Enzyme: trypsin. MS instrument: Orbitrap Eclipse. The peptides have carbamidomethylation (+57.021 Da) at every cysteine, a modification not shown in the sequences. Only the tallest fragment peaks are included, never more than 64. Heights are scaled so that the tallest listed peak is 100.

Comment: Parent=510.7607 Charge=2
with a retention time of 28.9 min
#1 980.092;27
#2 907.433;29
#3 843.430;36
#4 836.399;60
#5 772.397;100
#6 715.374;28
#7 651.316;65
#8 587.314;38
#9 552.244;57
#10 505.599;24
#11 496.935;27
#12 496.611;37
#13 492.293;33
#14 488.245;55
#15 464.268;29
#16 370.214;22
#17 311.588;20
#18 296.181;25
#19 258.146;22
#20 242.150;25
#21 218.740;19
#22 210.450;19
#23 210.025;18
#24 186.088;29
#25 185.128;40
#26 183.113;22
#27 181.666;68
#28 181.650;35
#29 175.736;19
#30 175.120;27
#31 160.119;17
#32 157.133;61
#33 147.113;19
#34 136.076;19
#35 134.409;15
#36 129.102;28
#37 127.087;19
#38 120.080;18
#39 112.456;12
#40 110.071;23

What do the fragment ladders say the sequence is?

Converting the precursor at m/z 510.7607 (2+) to neutral mass gives 1019.507 Da.

y series from the C-terminal end, starting value H2O + H+ (19.018):
y1 175.120: +156.102 = R
y? 552.244: +377.124 = a stretch that the mass alone does not identify
y? 651.316: +99.072 = V
y? 836.399: +185.083 = perhaps A + N, or G + Q (order unknown)
y? 907.433: +71.034 = A
Last y ion to MH+: 113.08 = L/I

b ions: N-terminus first, starting mass one proton (1.007):
b2 185.128: +184.121 = perhaps A + L/I (order unknown)
b3 242.150: +57.022 = G
b4 370.214: +128.064 = Q

Sequence with mass gaps: LAGQV{377.124}R. Mass does not tell L from I, so L stands for either.

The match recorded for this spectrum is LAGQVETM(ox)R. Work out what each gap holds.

- ETM(ox): calculated 377.126, observed 377.124
Peptide mass: 1019.507 Da (calculated).

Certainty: 0.99
Fragment ions:
mz,ion
157.13,a2
175.12,y1
185.13,b2
242.15,b3
370.21,b4
488.25,y4-CH4SO
552.24,y4
587.31,y5-CH4SO
651.32,y5
715.37,y6-CH4SO
772.40,y7-CH4SO
836.40,y7
843.43,y8-CH4SO
907.43,y8